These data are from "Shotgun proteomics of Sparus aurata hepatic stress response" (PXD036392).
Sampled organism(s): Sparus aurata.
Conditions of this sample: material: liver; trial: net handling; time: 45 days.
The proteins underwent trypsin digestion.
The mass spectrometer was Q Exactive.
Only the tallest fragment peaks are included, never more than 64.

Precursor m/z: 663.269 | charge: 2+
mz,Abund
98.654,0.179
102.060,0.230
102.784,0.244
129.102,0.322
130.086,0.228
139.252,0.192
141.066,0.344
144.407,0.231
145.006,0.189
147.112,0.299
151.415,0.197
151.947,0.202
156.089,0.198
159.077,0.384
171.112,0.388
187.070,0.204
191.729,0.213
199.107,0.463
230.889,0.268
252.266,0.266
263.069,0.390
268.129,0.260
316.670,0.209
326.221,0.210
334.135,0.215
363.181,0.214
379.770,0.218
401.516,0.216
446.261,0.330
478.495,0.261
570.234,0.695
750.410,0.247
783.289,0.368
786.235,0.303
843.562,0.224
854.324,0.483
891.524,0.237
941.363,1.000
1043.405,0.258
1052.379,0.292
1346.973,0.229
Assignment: GEPTSAC(+57.02)EMMGR, probability 90%
Formula: C50H84N16O20S3
Calculated monoisotopic mass: 1324.5210 Da
Share of listed intensity explained: 28%
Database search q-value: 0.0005
Organism: Sparus aurata
Precursor neutral mass: 1324.523 Da
Residues the ladder does not order: G1-E2, P3-T4, C7-M9, M10-R12
Peak annotations: y8 at 941.36 | y10++ at 570.23 | y7 at 854.32 | a2 at 159.08 | y6 at 783.29 | y3 at 363.18 | b2 at 187.07